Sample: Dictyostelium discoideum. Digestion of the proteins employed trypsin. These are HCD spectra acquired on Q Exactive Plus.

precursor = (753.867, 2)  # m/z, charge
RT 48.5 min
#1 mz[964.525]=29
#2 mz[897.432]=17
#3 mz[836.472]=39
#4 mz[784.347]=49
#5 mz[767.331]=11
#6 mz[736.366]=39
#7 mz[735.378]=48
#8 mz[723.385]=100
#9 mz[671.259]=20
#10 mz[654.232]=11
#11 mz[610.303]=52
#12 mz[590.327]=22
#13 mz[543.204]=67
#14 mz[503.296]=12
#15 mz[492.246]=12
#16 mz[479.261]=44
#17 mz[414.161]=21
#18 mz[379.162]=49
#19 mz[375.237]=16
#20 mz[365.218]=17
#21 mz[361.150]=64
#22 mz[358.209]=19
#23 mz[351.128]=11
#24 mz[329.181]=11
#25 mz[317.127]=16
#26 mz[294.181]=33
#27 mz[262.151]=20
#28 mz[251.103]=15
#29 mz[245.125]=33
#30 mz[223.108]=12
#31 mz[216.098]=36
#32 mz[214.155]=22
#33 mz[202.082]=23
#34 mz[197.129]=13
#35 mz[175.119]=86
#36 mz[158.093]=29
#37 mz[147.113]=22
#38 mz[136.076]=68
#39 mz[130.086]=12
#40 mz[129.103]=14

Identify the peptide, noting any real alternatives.
[Gln->pyro-Glu]-QTSNEQILMNAFK
Probability: 99%

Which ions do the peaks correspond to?
129.103 [y1-H2O+], 130.086 [y1-NH3+], 147.113 [y1+], 202.082 [int. SN], 294.181 [y2+], 317.127 [int. MNA], 365.218 [y3+], 414.161 [b4+], 479.261 [y4+], 543.204 [b5+], 610.303 [y5+], 654.232 [b6-NH3+], 671.259 [b6+], 723.385 [y6+], 784.347 [b7+], 836.472 [y7+], 897.432 [b8+], 964.525 [y8+]

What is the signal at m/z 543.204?
The signal at m/z 543.204 corresponds to b5+, namely the first 5 residues (QTSNE), charge 1+.

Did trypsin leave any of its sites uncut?
The peptide contains none.

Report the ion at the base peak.
The signal at m/z 723.385 is annotated y6+: the last 6 residues (LMNAFK), charge 1+.